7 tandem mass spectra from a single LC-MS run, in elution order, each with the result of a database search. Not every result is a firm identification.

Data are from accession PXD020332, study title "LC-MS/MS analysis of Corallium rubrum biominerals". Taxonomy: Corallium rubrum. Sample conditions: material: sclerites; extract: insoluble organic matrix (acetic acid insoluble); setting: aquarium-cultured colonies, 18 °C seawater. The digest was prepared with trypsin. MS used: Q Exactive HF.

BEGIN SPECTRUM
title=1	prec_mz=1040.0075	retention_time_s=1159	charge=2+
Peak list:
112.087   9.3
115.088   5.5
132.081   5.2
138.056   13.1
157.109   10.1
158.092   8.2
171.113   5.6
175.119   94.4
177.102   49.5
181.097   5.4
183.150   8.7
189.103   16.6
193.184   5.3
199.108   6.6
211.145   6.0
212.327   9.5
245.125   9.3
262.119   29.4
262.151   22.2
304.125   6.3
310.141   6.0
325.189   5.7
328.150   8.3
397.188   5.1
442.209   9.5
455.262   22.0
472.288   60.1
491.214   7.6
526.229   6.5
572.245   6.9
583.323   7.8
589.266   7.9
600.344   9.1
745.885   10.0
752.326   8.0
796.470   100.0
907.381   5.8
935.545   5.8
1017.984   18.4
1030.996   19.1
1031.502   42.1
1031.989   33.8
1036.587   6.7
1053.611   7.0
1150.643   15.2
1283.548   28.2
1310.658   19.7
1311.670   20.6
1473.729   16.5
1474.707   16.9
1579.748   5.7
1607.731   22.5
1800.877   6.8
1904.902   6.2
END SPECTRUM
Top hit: [Carbamidomethyl]-FGPTEYC[Carbamidomethyl]NTRPVQPISR
Conf.: likely
Could also be: none close
Assigned peaks:
* 175.12 = y(1)
* 262.15 = y(2)
* 472.29 = y(4)
* 600.34 = y(5)
* 796.47 = y(7)
* 1053.61 = y(9)
* 745.89 = y(12)(2+)
* 262.12 = b(2)
* 589.27 = b(5)
* 752.33 = b(6)
* 1283.55 = b(10)
* 1607.73 = b(13)
* 1904.90 = b(16)
* 157.11 = y(1)-H2O
* 158.09 = y(1)-NH3
* 245.13 = y(2)-NH3
* 455.26 = y(4)-NH3
* 583.32 = y(5)-NH3
* 935.55 = y(8)-NH3
* 1036.59 = y(9)-NH3
* 1150.64 = y(10)-NH3
* 1310.66 = y(11)-NH3
* 1473.73 = y(12)-NH3
* 1800.88 = y(15)-NH3
* 442.21 = b(4)-H2O
* 177.10 = a(1)
* 1031.00 = precursor-H2O(2+)
* 1031.50 = precursor-NH3(2+)
* 171.11 = int PT-CO
* 181.10 = int PT-H2O
* 183.15 = int PI-CO
* 199.11 = int PT
* 211.15 = int PI
* 310.14 = int PTE-H2O
* 325.19 = int PVQ
* 328.15 = int PTE
* 491.21 = int PTEY
* 112.09 = immonium R-NH3
* 1311.67 = y(11)-NH3 iso1

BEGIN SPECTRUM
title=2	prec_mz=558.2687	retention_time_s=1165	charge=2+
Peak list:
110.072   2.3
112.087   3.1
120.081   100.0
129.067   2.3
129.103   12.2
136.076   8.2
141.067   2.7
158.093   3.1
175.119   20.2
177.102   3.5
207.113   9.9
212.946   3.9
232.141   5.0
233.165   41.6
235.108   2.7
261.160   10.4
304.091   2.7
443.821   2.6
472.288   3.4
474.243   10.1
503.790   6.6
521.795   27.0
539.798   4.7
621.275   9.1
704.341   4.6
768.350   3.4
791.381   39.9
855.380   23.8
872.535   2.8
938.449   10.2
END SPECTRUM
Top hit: IFSFM[Oxidation]NQGR
Conf.: confident
Could also be: none close
Modifications: oxidation on M5
Molecular formula: C49H74N14O14S
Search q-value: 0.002
Assigned peaks:
* 175.12 = y(1)
* 232.14 = y(2)
* 474.24 = y(4)
* 621.28 = y(5)
* 768.35 = y(6)
* 855.38 = y(7)
* 261.16 = b(2)
* 158.09 = y(1)-NH3
* 791.38 = y(7)-CH4SO
* 938.45 = y(8)-CH4SO
* 233.17 = a(2)
* 207.11 = int FS-CO
* 235.11 = int FS
* 112.09 = immonium R-NH3
* 120.08 = immonium F

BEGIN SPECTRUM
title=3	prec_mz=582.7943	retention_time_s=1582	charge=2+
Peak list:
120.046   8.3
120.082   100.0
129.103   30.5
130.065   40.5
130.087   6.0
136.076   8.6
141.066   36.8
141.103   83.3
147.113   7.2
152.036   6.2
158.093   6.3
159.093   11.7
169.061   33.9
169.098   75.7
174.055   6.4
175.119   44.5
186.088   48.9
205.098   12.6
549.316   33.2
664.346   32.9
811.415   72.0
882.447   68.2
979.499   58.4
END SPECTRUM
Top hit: ANPAFN[Deamidated]NFLR
Conf.: confident
Could also be: none close
Modifications: deamidation on N6
Molecular formula: C53H77N15O15
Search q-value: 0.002
Assigned peaks:
* 175.12 = y(1)
* 549.32 = y(4)
* 664.35 = y(5)
* 811.42 = y(6)
* 882.45 = y(7)
* 979.50 = y(8)
* 186.09 = b(2)
* 169.06 = b(2)-NH3
* 158.09 = a(2)
* 141.10 = int PA-CO
* 169.10 = int PA
* 120.08 = immonium F

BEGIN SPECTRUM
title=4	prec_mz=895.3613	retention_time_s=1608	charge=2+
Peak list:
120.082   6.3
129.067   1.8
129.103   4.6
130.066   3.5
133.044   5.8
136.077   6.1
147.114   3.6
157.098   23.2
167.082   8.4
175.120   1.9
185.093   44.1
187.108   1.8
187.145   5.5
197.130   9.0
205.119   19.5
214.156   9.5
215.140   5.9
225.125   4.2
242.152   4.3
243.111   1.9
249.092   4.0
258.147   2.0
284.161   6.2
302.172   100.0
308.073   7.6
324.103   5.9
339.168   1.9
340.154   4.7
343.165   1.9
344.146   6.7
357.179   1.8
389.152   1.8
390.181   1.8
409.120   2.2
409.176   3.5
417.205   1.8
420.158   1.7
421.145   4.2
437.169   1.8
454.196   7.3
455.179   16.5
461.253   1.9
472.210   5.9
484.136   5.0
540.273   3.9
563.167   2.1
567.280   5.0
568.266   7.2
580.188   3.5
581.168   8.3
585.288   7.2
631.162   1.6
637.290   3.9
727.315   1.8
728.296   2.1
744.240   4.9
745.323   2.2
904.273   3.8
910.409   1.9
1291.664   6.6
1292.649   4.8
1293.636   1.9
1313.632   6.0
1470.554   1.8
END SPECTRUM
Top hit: QLDDLC[Carbamidomethyl]YC[Carbamidomethyl]M[Oxidation]TGN[Deamidated]PSV
Conf.: probable
Could also be: QLDDLC[Carbamidomethyl]YC[Carbamidomethyl]M[Oxidation]TGNPSV via the M+1 peak - unlikely
Modifications: carbamidomethylation on C6, carbamidomethylation on C8, oxidation on M9 and deamidation on N12
Molecular formula: C72H112N18O29S3
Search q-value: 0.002
Assigned peaks, assuming the first:
* 205.12 = y(2)
* 302.17 = y(3)
* 417.21 = y(4)
* 242.15 = b(2)
* 357.18 = b(3)
* 472.21 = b(4)
* 585.29 = b(5)
* 745.32 = b(6)
* 187.11 = y(2)-H2O
* 284.16 = y(3)-H2O
* 225.13 = b(2)-NH3
* 339.17 = b(3)-H2O
* 340.15 = b(3)-NH3
* 454.20 = b(4)-H2O
* 455.18 = b(4)-NH3
* 567.28 = b(5)-H2O
* 568.27 = b(5)-NH3
* 727.32 = b(6)-H2O
* 728.30 = b(6)-NH3
* 1470.55 = b(12)-H2O
* 214.16 = a(2)
* 157.10 = int PS-CO
* 167.08 = int PS-H2O
* 185.09 = int PS
* 249.09 = int M[Oxidation]T
* 308.07 = int C[Carbamidomethyl]M[Oxidation]
* 324.10 = int C[Carbamidomethyl]Y
* 344.15 = int LDD
* 389.15 = int DLC[Carbamidomethyl]
* 409.12 = int C[Carbamidomethyl]M[Oxidation]T
* 484.14 = int C[Carbamidomethyl]YC[Carbamidomethyl]
* 133.04 = immonium C(cam)
* 136.08 = immonium Y

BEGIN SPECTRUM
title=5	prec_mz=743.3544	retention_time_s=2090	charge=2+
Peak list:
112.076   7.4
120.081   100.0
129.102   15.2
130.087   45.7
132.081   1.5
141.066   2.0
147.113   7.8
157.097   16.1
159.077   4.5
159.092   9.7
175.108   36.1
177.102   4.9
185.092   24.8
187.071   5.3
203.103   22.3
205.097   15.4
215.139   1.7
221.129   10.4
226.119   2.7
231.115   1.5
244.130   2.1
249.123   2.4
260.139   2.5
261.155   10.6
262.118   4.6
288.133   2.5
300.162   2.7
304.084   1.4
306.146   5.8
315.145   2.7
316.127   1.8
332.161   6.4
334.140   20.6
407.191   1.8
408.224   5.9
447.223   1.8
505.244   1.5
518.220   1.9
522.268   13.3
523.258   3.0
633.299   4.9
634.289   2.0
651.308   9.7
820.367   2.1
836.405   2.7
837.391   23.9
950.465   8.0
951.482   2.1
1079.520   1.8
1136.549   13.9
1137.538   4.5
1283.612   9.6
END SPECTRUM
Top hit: TTFGEIWQ[Deamidated]NFNK
Conf.: probable
Could also be: TTFGEIWQN[Deamidated]FNK - unlikely
Modifications: deamidation on Q8
Molecular formula: C69H96N16O21
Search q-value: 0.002
Assigned peaks, assuming the first:
* 147.11 = y(1)
* 261.16 = y(2)
* 408.22 = y(3)
* 522.27 = y(4)
* 651.31 = y(5)
* 837.39 = y(6)
* 950.47 = y(7)
* 1079.52 = y(8)
* 1136.55 = y(9)
* 1283.61 = y(10)
* 203.10 = b(2)
* 407.19 = b(4)
* 129.10 = y(1)-H2O
* 130.09 = y(1)-NH3
* 244.13 = y(2)-NH3
* 505.24 = y(4)-NH3
* 634.29 = y(5)-NH3
* 820.37 = y(6)-NH3
* 633.30 = y(10)-H2O(2+)
* 185.09 = b(2)-H2O
* 332.16 = b(3)-H2O
* 518.22 = b(5)-H2O
* 175.11 = a(2)
* 159.08 = int GE-CO
* 177.10 = int FG-CO
* 187.07 = int GE
* 205.10 = int FG
* 221.13 = int TF-CO
* 231.12 = int TF-H2O
* 249.12 = int TF
* 262.12 = int NF
* 288.13 = int WQ[Deamidated]-CO
* 306.15 = int TFG
* 316.13 = int WQ[Deamidated]
* 334.14 = int FGE
* 447.22 = int FGEI
* 120.08 = immonium F
* 159.09 = immonium W

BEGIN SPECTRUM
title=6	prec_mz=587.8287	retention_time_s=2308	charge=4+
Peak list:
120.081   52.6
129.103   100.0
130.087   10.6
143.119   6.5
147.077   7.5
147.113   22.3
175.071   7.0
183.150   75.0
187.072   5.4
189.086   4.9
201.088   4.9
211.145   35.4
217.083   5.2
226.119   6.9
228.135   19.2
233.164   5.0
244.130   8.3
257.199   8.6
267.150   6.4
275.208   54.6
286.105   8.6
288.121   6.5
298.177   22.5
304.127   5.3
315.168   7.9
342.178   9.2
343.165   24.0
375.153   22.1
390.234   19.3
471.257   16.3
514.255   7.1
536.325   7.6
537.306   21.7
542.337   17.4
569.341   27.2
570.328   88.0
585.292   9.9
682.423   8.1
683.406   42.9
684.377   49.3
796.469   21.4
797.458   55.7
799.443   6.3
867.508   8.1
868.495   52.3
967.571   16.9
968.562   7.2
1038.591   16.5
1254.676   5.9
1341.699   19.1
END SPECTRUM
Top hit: KVGQ[Deamidated]GVINPLSSEAVALFFN[Deamidated]KK
Conf.: possible
Could also be: KVGQGVINPLSSEAVALFFN[Deamidated]KK via the M+1 peak - possible
Assigned peaks, assuming the first:
* 147.11 = y(1)
* 275.21 = y(2)
* 390.23 = y(3)
* 537.31 = y(4)
* 684.38 = y(5)
* 868.50 = y(7)
* 967.57 = y(8)
* 1038.59 = y(9)
* 1254.68 = y(11)
* 1341.70 = y(12)
* 471.26 = b(5)
* 570.33 = b(6)
* 683.41 = b(7)
* 797.46 = b(8)
* 129.10 = y(1)-H2O
* 130.09 = y(1)-NH3
* 211.15 = b(2)-NH3
* 257.20 = a(3)
* 147.08 = int SS-CO
* 175.07 = int SS
* 187.07 = int GQ[Deamidated]
* 189.09 = int SE-CO
* 201.09 = int EA
* 217.08 = int SE
* 228.14 = int IN
* 244.13 = int N[Deamidated]K
* 288.12 = int SEA
* 298.18 = int PLS
* 343.17 = int VGQ[Deamidated]G
* 375.15 = int SSEA
* 514.26 = int PLSSE
* 585.29 = int PLSSEA
* 120.08 = immonium F

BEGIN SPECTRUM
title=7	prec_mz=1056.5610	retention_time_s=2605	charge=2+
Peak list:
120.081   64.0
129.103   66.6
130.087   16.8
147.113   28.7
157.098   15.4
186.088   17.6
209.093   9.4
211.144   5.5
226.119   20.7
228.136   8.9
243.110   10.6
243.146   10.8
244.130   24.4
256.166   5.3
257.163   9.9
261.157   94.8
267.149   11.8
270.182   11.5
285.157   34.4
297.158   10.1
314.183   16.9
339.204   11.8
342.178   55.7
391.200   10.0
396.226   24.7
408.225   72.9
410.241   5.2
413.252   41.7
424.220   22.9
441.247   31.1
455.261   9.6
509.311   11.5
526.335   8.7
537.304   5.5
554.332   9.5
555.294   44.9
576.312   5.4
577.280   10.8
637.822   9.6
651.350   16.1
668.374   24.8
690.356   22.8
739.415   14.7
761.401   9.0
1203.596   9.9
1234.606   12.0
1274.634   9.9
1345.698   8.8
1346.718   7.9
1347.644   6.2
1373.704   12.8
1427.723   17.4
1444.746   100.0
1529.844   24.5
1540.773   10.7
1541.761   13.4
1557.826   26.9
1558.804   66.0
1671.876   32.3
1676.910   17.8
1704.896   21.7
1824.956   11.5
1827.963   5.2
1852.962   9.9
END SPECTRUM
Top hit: VGQGVINPLSSEAVALFFNK with a sodium ion in place of a proton (+21.982 Da); the site is not settled
Conf.: probable
Could also be: none close
Assigned peaks:
* 147.11 = y(1)
* 261.16 = y(2)
* 408.23 = y(3)
* 555.29 = y(4)
* 739.42 = y(6)
* 1234.61 = y(11)
* 1558.80 = y(14)
* 1671.88 = y(15)
* 1827.96 = y(17)
* 157.10 = b(2)
* 285.16 = b(3)
* 342.18 = b(4)
* 441.25 = b(5)
* 554.33 = b(6)
* 668.37 = b(7)
* 1203.60 = b(12)
* 1274.63 = b(13)
* 1373.70 = b(14)
* 1444.75 = b(15)
* 1557.83 = b(16)
* 1704.90 = b(17)
* 130.09 = y(1)-NH3
* 243.15 = y(2)-H2O
* 244.13 = y(2)-NH3
* 391.20 = y(3)-NH3
* 1541.76 = y(14)-NH3
* 267.15 = b(3)-H2O
* 424.22 = b(5)-NH3
* 537.30 = b(6)-NH3
* 651.35 = b(7)-NH3
* 1427.72 = b(15)-NH3
* 129.10 = a(2)
* 257.16 = a(3)
* 314.18 = a(4)
* 413.25 = a(5)
* 526.34 = a(6)
* 1676.91 = a(17)
* 186.09 = int GQ
* 211.14 = int PL
* 228.14 = int IN
* 243.11 = int GQG
* 270.18 = int GVI
* 120.08 = immonium F